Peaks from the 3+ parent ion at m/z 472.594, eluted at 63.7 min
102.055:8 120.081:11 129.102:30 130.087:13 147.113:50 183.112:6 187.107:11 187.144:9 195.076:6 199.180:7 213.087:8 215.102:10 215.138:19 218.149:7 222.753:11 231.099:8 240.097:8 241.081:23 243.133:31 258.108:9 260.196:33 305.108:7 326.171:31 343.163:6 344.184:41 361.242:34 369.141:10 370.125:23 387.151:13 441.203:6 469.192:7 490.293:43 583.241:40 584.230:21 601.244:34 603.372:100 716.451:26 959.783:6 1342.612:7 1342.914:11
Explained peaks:
| m/z | ion |
|---|---|
| 147.113 | y(1) +K |
| 260.196 | y(2) +L |
| 361.242 | y(3) +T |
| 490.293 | y(4) +E |
| 603.372 | y(5) +L |
| 716.451 | y(6) +I |
| 258.108 | b(2) +QE |
| 387.151 | b(3) +E |
| 601.244 | b(5) +VD |
| 129.102 | y(1)-18 |
| 130.087 | y(1)-17 |
| 240.097 | b(2)-18 |
| 241.081 | b(2)-17 |
| 369.141 | b(3)-18 |
| 370.125 | b(3)-17 |
| 469.192 | b(4)-17 |
| 583.241 | b(5)-18 |
| 584.230 | b(5)-17 |
| 187.107 | internal-VD-28 |
| 187.144 | internal-TL-28 |
| 213.087 | internal-ET-18 |
| 215.102 | internal-VD |
| 215.138 | internal-TL |
| 231.099 | internal-ET |
| 243.133 | internal-LE |
| 326.171 | internal-LET-18 |
| 344.184 | internal-LET |
| 102.055 | Imm-E |
Best candidate: QEEVDVILETLK - high
Explained intensity: 88%; From protein: 26S proteasome regulatory subunit RPN1 (SMACR_04798, A0A8S9A7L0); Position in protein: 579-590; Observed mass: 1414.760 Da; Order not fixed by the main ion series: Q1-E2, V4-D5

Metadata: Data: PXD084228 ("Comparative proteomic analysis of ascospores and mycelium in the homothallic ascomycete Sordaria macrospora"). The material is from Sordaria macrospora. Conditions of this sample: genotype: wild type; medium: SWG medium. Proteins were cut into peptides with trypsin. Note that the data were acquired on Q Exactive HF with HCD fragmentation.